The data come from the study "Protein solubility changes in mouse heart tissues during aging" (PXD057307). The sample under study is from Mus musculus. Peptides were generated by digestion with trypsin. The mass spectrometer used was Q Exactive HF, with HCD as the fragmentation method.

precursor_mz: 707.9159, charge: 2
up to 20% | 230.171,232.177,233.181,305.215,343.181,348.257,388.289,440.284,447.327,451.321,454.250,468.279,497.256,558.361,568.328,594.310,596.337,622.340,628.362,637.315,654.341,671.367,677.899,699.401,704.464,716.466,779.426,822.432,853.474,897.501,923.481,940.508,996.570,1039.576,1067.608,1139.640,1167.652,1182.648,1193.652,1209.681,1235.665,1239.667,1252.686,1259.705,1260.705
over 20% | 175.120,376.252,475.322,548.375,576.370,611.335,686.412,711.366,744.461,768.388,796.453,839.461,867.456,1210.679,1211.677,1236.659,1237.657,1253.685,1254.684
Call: [+304.2071]-YQDGVPK[+304.2071] - 0.99
PTMs: a TMTpro tag on the N-terminus and a TMTpro tag on K7
Chemical formula: C52[13C]14H105N11[15N]4O18
Mass error: +4.2 ppm
Intensity explained: 27%
Cleavages seen: 6 of 6
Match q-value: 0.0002
Neutral mass: 1413.817 Da
What each peak is: intact tag at 305.215 | a1 at 440.284 | y1 at 451.321 | b1 at 468.279 | y2 at 548.375 | b2 at 596.337 | precursor-17(2+) at 699.401 | y4 at 704.464 | b3 at 711.366 | b4 at 768.388 | a5 at 839.461 | b5 at 867.456